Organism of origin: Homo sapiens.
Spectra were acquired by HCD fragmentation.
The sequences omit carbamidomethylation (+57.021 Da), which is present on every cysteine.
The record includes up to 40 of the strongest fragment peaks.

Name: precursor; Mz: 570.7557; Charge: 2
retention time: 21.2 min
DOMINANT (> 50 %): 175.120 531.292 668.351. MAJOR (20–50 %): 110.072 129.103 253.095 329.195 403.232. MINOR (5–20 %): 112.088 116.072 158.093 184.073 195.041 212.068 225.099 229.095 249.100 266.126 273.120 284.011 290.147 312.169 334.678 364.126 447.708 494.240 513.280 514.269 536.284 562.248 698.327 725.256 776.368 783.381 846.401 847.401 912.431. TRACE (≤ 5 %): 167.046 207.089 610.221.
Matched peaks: H immonium (110.072); R-NH3 immonium (112.088); y1-NH3 (158.093); y1 (175.120); b2-NH3 (212.068); int. DH-CO (225.099); b2 (229.095); int. DH (253.095); int. HQ (266.126); y2-NH3 (273.120); y2 (290.147); y5^2+ (334.678); y3 (403.232); y7-H2O^2+ (447.708); int. DHQL (494.240); y4-H2O (513.280); y4-NH3 (514.269); y4 (531.292); prec-NH3^2+ (562.248); b5 (610.221); y5 (668.351); y6 (783.381); y7 (912.431)
Candidate: NNEDHQLDR
Probability: 99%
Not ruled out: none close
Chemical formula: C44H69N17O19
Error: +1.1 ppm
Share of listed intensity explained: 73%
Cleavages seen: 7 of 8
From protein: RING finger and CHY zinc finger domain-containing protein 1 (RCHY1, Q96PM5)
Location: 46-54
Protein's organism: Homo sapiens